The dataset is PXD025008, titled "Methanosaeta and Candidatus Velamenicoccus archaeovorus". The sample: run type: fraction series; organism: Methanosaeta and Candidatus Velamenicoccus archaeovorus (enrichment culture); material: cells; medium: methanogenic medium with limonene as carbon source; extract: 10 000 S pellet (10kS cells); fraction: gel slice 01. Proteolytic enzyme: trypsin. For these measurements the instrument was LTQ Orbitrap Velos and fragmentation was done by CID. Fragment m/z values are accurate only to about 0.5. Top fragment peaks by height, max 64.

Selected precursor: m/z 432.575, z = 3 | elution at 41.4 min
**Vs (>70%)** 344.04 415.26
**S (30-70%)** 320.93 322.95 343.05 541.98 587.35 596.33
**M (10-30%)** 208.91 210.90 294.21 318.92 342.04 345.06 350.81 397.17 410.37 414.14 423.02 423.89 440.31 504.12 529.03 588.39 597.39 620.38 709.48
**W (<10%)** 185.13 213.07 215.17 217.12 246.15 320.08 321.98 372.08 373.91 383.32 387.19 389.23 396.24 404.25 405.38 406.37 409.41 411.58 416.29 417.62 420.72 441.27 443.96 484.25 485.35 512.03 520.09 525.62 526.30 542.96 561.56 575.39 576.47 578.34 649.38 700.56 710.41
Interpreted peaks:
246.15,y2 +VK
383.32,y3 +H
440.31,y4 +G
587.35,y5 +F
700.56,y6 +L
350.81,y6^2+
415.26,y7^2+ +E
443.96,y8^2+ +G
529.03,y10^2+ +AV
410.37,b4
596.33,b6 +GE
709.48,b7 +L
575.39,b11^2+
578.34,b6-18
294.21,b3-17 or y5^2+
441.27,y4 iso1
588.39,y5 iso1
597.39,b6 iso1
710.41,b7 iso1
Proposed peptide: (pyro)-QKAVGELFGHVK (prob. 0.99)
PTMs: cyclisation to pyroglutamate on the N-terminus | Molecular formula: C60H94N16O16 | Calculated monoisotopic mass: 1294.7034 Da | Precursor neutral mass: 1294.703 Da